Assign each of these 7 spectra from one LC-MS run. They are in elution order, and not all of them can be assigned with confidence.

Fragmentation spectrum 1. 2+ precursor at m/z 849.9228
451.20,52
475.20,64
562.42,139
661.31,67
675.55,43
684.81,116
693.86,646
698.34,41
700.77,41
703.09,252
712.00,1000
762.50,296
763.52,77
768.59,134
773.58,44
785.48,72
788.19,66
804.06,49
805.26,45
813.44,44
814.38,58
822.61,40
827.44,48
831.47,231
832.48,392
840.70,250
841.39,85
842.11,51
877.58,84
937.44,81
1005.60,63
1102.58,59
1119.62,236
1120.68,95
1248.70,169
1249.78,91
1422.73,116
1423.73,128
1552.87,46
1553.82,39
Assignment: YIC[+71.0371]ENQDSISSKLK
Confidence in the match: more likely than not, 75%
Measured neutral mass: 1697.831 Da
Annotation:
ion	m/z
b3	451.20
y5	562.42
y6	675.55
y12-H2O 2+	703.09
y12 2+	712.00
y7	762.50
y7 iso1	763.52
y13 2+	768.59
y8	877.58
b7	937.44
y9	1005.60
y10-NH3	1102.58
y10	1119.62
y10 iso1	1120.68
y11	1248.70
y11 iso1	1249.78
y12	1422.73
y12 iso1	1423.73
b13	1552.87
b13 iso1	1553.82

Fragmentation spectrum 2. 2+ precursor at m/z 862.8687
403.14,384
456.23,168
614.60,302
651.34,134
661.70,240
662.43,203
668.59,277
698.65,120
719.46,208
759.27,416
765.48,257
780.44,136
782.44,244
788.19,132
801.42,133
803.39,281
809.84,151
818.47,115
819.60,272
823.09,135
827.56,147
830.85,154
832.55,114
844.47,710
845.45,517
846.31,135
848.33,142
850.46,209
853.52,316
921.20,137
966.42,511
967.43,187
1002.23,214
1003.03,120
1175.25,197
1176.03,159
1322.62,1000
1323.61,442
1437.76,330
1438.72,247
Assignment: C[+71.0371]LDPC[+57.0215]VVSEENM[+15.9949]NK
Confidence in the match: about even, 40%
Measured neutral mass: 1723.723 Da
Annotation:
ion	m/z
b3	403.14
y5	651.34
y11 2+	661.70
y12 2+	719.46
b6	759.27
y6	780.44
precursor-H2O 2+	853.52
y8	966.42
y8 iso1	967.43
y11	1322.62
y11 iso1	1323.61
y12	1437.76
y12 iso1	1438.72

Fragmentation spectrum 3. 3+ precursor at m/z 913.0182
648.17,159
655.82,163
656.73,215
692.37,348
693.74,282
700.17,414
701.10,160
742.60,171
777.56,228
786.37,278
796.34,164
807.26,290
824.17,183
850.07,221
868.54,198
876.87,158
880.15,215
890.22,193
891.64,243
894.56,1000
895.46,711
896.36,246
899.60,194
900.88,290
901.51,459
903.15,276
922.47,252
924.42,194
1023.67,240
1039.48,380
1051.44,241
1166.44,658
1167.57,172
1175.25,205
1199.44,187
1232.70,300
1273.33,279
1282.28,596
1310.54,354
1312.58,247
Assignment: HLVC[+57.0215]NGDQDC[+57.0215]LDGSDEDDC[+71.0371]EDVR
Confidence in the match: more likely than not, 70%
Measured neutral mass: 2736.033 Da
Annotation:
ion	m/z
y11 2+	655.82
b11 2+	656.73
y5	692.37
b14-H2O 2+	777.56
b14 2+	786.37
b7	796.34
y6	807.26
y14 2+	850.07
b16-H2O 2+	899.60
y7	922.47
b8	924.42
b18 2+	1023.67
b9	1039.48
y8	1051.44
y9	1166.44
y9 iso1	1167.57
b20 2+	1175.25
b10	1199.44
b21 2+	1232.70
b22 2+	1282.28
y11	1310.54
b11	1312.58

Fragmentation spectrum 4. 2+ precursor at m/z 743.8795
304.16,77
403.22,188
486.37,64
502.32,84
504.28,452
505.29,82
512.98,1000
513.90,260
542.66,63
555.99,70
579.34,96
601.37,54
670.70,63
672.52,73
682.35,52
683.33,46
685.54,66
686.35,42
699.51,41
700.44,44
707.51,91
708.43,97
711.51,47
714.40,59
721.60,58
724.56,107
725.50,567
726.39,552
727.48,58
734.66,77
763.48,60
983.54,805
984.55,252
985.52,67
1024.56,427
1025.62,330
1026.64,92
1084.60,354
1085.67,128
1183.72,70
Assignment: [+27.9949]-QFVTPADVVSGNPK
Confidence in the match: highly likely, 90%
Elemental formula: C66H103N17O22; Precursor error: -1.3 ppm; Measured neutral mass: 1485.744 Da
Annotation:
ion	m/z
b2	304.16
b3	403.22
b4-H2O	486.37
y5	502.32
b4	504.28
b4 iso1	505.29
b6	672.52
y7-H2O	682.35
y7	700.44
y10	983.54
y10 iso1	984.55
b9	985.52
y11	1084.60
y11 iso1	1085.67
y12	1183.72

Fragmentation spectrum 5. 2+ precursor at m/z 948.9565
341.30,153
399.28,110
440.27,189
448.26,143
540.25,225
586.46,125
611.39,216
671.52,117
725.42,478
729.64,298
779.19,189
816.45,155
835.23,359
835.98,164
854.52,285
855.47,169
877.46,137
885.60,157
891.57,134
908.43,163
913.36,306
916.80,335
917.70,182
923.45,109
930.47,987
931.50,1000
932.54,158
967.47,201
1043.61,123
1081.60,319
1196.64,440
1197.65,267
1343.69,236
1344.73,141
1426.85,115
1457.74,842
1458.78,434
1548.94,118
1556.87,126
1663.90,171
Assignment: LNLVNM[+15.9949]N[+0.9840]NIENYVDSK
Confidence in the match: highly likely, 90%
Other contenders: LNLVNM[+15.9949]NN[+0.9840]IENYVDSK [less likely, 5%]
Elemental formula: C80H129N21O30S; Precursor error: +2.6 ppm; Measured neutral mass: 1895.898 Da
Annotation, taking the likeliest candidate:
ion	m/z
b3	341.30
b4	440.27
y4	448.26
y5	611.39
y6	725.42
y12 2+	729.64
y13 2+	779.19
b7	816.45
y14 2+	835.23
y7	854.52
y7 iso1	855.47
b8	930.47
y8	967.47
b9	1043.61
y9	1081.60
y10	1196.64
y10 iso1	1197.65
y11	1343.69
y11 iso1	1344.73
y12	1457.74
y12 iso1	1458.78
b13	1548.94
y13	1556.87
b14	1663.90

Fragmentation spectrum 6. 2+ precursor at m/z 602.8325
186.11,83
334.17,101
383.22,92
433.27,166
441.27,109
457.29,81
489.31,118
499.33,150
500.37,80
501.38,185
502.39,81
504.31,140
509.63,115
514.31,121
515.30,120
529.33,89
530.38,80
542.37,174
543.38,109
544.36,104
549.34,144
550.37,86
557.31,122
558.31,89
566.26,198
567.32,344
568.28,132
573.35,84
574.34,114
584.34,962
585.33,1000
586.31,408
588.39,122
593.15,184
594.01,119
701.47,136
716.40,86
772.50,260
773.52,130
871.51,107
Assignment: DAFVAIVQS[+27.9949]VK
Confidence in the match: highly likely, 85%
Elemental formula: C55H89N13O17; Precursor error: +0.4 ppm; Measured neutral mass: 1203.650 Da
Annotation:
ion	m/z
b3	334.17
b4	433.27
y4	489.31
b5	504.31
y5	588.39
y6	701.47
b7	716.40
y7	772.50
y7 iso1	773.52
y8	871.51

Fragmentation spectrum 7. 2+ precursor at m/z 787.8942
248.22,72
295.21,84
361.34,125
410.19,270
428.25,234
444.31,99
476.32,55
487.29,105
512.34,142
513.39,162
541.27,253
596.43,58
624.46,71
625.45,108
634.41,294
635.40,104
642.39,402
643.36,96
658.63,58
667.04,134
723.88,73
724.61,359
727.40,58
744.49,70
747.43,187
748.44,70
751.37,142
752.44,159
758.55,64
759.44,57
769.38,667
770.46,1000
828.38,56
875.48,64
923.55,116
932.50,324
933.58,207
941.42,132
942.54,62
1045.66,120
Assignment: ELSEALGQIFD[-18.0106]SQR
Confidence in the match: more likely than not, 65%
Other contenders: ELSEALGQIFDS[-18.0106]QR [less likely, 20%]
Measured neutral mass: 1573.774 Da
Annotation, taking the likeliest candidate:
ion	m/z
y4	487.29
b5-H2O	512.34
b6-H2O	625.45
y5	634.41
y5 iso1	635.40
b6	643.36
y12 2+	667.04
y6	747.43
y6 iso1	748.44
b8	828.38
y7	875.48
b9-H2O	923.55
y8	932.50
y8 iso1	933.58
b9	941.42
b9 iso1	942.54
y9	1045.66

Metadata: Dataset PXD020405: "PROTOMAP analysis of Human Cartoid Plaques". The sample was prepared from Homo sapiens. The study compares the proteome of ruptured (ulcerated) regions of human carotid atherosclerotic plaques with stable plaque tissue from the same specimens, using the PROTOMAP approach. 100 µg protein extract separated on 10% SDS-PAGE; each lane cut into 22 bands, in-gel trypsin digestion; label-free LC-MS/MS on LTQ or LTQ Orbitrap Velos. Sample conditions: material: carotid atherosclerotic plaque tissue; clinical group: carotid atherosclerosis; method: SDS-PAGE in-gel tryptic digest, label-free LC-MS/MS; fraction: gel band 8. Enzymatic digestion was performed using trypsin. Fragmentation | CID. Fragments were measured at unit resolution, so match them within 0.5 m/z.